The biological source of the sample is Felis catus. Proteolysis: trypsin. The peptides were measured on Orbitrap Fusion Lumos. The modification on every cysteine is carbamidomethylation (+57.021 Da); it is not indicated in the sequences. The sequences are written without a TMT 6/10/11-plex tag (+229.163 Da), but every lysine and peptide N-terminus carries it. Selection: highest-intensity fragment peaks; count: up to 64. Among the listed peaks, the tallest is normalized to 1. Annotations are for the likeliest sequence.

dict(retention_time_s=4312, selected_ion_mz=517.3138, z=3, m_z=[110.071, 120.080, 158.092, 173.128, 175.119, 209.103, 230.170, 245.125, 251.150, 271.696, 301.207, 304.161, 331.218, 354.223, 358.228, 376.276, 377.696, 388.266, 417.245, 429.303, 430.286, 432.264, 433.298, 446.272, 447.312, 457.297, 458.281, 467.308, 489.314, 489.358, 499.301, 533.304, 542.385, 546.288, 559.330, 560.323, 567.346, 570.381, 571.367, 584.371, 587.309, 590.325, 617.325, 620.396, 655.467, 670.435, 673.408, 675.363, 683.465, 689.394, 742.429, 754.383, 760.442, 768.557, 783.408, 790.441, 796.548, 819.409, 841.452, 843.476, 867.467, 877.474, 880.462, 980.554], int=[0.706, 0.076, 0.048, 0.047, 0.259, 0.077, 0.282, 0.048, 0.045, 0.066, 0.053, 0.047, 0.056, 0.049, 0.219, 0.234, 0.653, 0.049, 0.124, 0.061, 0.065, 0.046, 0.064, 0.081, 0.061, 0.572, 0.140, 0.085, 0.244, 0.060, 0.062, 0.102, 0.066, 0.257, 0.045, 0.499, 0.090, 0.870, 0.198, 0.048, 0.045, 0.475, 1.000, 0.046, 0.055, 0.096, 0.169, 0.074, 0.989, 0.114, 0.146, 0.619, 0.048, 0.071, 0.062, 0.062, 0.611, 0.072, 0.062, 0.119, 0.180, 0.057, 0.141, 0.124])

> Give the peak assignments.
175.119,y1 +R
304.161,y2 +E
417.245,y3 +L
546.288,y4 +E
617.325,y5 +A
754.383,y6 +H
377.696,y6++
867.467,y7 +L
980.554,y8 +L
358.228,b1 +Q
457.297,b2 +V
570.381,b3 +I
683.465,b4 +L
796.548,b5 +L
467.308,b6++ +H
567.346,b8++ +AE
158.092,y1-NH3
429.303,a2
542.385,a3
655.467,a4
768.557,a5
209.103,internal HA
251.150,internal LH
110.071,imm(H)
230.170,whole tag

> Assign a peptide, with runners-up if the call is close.
QVILLHAELER
Match confidence: near certain, 99%

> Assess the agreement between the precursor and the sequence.
The calculated m/z is 517.3136, so the error is +0.3 ppm.